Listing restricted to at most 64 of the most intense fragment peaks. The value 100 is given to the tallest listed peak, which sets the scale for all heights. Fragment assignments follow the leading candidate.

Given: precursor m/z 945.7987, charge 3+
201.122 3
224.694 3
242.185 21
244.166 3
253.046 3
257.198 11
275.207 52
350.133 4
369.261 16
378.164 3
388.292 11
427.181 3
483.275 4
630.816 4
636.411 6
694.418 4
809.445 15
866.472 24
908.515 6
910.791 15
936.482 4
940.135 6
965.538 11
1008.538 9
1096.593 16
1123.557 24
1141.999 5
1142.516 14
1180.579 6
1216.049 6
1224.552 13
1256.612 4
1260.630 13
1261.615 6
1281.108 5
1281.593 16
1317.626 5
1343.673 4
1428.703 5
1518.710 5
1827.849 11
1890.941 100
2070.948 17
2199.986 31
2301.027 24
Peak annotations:
y2 275.21
y3 388.29
y5 636.41
y8 1008.54
y9 1123.56
y10 1260.63
y10++ 630.82
b3 369.26
b6 694.42
b7 866.47
b8 965.54
b8++ 483.28
b9 1096.59
b10 1256.61
b12 1428.70
b15 1827.85
b17 2070.95
b18 2199.99
b19 2301.03
b20++ 1224.55
b21++ 1281.11
y2-H2O 257.20
b19-H2O++ 1142.00
b19-NH3++ 1142.52
b20-NH3++ 1216.05
precursor-NH3+++ 940.14
int(LK) 242.19
int(ETF) 378.16
Rank 1: LVRPEVD[Carbamidomethyl]VMC[Carbamidomethyl]TAFHDNEETFLKK (confidence 65%); or LVRPE[Carbamidomethyl]VDVMC[Carbamidomethyl]TAFHDNEETFLKK (confidence 10%)
The doubt is over which residue is modified.
Neutral mass: 2834.374 Da

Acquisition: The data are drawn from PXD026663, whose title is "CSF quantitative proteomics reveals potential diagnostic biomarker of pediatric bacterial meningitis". Taxonomy: Homo sapiens. Experimental condition: material: cerebrospinal fluid. The proteins had been digested by trypsin. Acquired on Q Exactive. Charge deconvolution was applied to those fragments whose charge was readable.